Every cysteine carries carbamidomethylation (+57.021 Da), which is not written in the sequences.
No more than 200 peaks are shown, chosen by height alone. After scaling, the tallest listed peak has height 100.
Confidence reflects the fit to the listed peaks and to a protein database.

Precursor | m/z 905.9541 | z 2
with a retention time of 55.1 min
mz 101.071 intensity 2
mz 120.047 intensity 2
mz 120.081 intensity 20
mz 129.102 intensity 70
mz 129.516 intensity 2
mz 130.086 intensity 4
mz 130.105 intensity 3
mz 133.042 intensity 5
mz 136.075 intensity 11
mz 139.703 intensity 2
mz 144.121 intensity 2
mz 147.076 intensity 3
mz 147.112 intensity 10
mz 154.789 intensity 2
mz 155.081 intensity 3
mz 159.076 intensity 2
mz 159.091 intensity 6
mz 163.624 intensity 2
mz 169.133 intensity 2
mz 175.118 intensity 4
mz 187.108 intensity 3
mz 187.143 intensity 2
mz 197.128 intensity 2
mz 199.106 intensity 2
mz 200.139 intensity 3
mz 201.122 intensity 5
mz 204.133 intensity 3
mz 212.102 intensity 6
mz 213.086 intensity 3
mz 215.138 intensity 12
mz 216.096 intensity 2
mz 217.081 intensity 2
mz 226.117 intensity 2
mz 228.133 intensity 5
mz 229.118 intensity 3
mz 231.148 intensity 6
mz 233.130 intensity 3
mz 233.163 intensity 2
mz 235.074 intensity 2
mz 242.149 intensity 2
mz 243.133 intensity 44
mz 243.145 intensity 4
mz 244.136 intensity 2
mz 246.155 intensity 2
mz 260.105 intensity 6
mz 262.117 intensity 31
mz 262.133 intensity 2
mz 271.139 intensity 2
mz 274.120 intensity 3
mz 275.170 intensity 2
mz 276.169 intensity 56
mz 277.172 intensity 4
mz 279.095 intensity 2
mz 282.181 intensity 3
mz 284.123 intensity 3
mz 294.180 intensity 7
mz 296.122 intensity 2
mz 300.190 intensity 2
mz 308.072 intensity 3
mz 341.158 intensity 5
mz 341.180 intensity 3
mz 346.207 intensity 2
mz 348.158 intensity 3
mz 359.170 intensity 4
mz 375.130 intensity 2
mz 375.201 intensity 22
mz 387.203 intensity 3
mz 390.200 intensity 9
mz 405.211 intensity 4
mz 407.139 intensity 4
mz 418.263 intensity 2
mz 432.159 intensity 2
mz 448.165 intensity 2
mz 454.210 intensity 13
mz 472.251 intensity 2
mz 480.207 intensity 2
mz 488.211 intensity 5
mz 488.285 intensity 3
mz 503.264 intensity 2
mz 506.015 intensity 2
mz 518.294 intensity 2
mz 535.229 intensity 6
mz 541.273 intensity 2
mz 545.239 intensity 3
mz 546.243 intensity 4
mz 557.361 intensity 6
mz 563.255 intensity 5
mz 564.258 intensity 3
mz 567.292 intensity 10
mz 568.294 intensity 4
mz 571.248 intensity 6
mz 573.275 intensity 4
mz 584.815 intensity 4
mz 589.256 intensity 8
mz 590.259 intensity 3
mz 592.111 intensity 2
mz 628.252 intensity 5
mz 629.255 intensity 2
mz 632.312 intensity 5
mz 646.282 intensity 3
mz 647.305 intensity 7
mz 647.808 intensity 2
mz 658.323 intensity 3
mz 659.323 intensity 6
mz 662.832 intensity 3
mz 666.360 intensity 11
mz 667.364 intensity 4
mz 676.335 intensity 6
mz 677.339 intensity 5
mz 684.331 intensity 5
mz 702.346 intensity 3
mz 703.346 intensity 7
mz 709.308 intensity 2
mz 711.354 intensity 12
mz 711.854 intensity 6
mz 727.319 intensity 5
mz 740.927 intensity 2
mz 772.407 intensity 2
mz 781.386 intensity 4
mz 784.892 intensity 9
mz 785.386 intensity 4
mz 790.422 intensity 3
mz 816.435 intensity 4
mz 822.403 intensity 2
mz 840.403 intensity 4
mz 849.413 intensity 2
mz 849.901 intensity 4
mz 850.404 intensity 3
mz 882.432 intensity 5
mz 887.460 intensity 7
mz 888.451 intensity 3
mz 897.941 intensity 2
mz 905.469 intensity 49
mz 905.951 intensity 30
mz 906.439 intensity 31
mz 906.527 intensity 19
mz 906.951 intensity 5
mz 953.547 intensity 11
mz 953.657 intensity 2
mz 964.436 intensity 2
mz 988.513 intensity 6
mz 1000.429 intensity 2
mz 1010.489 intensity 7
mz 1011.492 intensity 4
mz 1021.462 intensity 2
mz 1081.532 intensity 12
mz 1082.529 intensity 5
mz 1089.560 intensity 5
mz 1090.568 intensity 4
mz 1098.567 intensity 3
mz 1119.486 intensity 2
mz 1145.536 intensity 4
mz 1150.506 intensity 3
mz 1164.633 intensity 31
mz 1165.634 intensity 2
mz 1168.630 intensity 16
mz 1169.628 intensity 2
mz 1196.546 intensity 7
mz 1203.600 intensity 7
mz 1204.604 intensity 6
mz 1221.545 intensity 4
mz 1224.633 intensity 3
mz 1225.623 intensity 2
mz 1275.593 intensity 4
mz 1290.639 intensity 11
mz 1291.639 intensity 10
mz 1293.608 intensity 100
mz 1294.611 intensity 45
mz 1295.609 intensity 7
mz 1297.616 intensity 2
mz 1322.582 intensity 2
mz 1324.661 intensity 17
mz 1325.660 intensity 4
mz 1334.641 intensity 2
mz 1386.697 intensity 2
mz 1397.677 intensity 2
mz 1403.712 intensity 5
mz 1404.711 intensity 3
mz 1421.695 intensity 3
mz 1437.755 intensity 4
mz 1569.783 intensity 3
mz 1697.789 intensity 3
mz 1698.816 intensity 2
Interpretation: IEFKPDAGATDVLCFK
Match confidence: near certain, 99%
Runners-up: none
Molecular formula: C82H127N19O25S; Matched intensity: 48%; Bond coverage: 14 of 15; Protein: Xylose isomerase (LOC116290900, A0A6P8HMK7); Residues whose order the peaks leave open: G8-A9
Fragment annotation:
120.081: Imm-F
129.102: y1-H2O
130.086: y1-NH3
130.105: y1-H2O isotope
133.042: Imm-C(cam)
147.112: y1
215.138: a2
243.133: b2
244.136: b2 isotope
276.169: y2-H2O
277.172: y2-H2O isotope
284.123: int. PDA
294.180: y2
341.180: int. KPD
387.203: int. EFK-H2O
390.200: b3
405.211: int. EFK
454.210: y3
488.211: int. DVLC
518.294: b4
541.273: y10^2+
567.292: y4
568.294: y4 isotope
573.275: b11^2+
647.305: y12^2+
647.808: y12^2+ isotope
666.360: y5
667.364: y5 isotope
702.346: y13-H2O^2+
711.354: y13^2+
711.854: y13^2+ isotope
781.386: y6
784.892: y14^2+
840.403: y15-H2O^2+
849.413: y15^2+
882.432: y7
905.951: prec^2+
1010.489: y9
1011.492: y9 isotope
1081.532: y10
1082.529: y10 isotope
1145.536: b11
1196.546: y11
1275.593: y12-H2O
1293.608: y12
1294.611: y12 isotope
1295.609: y12 2nd isotope
1421.695: y13
1697.789: y15

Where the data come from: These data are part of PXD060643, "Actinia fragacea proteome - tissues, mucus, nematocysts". The biological material was derived from Actinia fragacea. Sample details: extract: SDT buffer protein extract, trypsin digest. enzyme=trypsin. The instrument in this experiment was Q Exactive HF.